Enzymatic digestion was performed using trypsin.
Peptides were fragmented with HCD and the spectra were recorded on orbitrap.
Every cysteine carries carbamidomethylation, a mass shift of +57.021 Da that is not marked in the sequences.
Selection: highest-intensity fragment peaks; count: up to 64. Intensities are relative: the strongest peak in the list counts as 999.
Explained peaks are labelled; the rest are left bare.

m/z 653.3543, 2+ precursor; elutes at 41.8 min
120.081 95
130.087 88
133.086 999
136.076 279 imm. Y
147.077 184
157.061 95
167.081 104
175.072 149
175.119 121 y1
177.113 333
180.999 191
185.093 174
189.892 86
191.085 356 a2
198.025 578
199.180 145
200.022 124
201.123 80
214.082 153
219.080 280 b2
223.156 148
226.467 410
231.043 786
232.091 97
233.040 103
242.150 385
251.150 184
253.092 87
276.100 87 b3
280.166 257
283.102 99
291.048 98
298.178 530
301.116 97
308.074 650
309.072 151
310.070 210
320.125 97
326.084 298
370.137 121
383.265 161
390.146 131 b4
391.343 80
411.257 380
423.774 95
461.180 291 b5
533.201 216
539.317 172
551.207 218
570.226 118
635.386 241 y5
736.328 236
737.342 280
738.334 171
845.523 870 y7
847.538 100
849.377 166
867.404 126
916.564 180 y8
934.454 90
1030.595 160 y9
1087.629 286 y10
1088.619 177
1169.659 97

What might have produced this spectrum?
M[Oxidation]AGNAPIYAILR
Assignment confidence: very high, 99%

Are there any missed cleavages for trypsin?
There are none.